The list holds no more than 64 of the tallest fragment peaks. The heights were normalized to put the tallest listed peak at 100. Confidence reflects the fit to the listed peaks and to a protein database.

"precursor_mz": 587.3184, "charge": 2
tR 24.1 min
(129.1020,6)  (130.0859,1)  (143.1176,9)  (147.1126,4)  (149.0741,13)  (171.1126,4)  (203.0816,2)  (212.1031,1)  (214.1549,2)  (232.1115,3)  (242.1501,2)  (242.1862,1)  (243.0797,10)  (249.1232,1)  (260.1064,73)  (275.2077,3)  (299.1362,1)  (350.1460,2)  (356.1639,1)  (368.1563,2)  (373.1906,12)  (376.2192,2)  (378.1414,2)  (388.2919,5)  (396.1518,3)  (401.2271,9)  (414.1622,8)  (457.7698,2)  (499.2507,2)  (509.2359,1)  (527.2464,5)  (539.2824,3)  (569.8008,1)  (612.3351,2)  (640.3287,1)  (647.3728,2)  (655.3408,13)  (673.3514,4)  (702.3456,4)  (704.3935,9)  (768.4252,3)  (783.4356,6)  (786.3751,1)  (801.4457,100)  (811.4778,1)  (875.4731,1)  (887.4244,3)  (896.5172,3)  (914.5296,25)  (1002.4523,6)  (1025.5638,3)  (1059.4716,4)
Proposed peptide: MQLPGGSDLKK
Conf.: 0.99
Modifications: none
Molecular formula: C50H88N14O16S
Monoisotopic mass: 1172.6223 Da
Precursor mass error: -0.1 ppm
Backbone bonds with an ion: 7 of 10
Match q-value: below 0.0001
From protein: DUF4252 domain-containing protein (Fjoh_0096, A5FNT4)
Residues: 159-169
Species: Flavobacterium johnsoniae
Neutral mass: 1172.622 Da
Order not shown by the fragments: M1-Q2, G6-D8
Marked peaks:
801.45	y8
260.11	b2
914.53	y9
373.19	b3
243.08	b2-NH3
401.23	y8++
704.39	y7
414.16	int(PGGSD)
129.10	y1-H2O
783.44	y8-H2O
388.29	y3
527.25	int(PGGSDL)
147.11	y1
896.52	y9-H2O
275.21	y2
232.11	a2
1025.56	y10-NH3
647.37	y6
214.15	int(QL-CO)
457.77	y9++
242.15	int(QL)
130.09	y1-NH3
242.19	int(LK)
356.16	b3-NH3
299.14	int(PGGS)
212.10	int(PGG)

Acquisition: Organism(s): Flavobacterium johnsoniae UW101. The sample: strain: UW101; extract: SDS-PAGE gel bands, trypsin digest. The proteins were cleaved with trypsin. Source instrument: Orbitrap Fusion Lumos.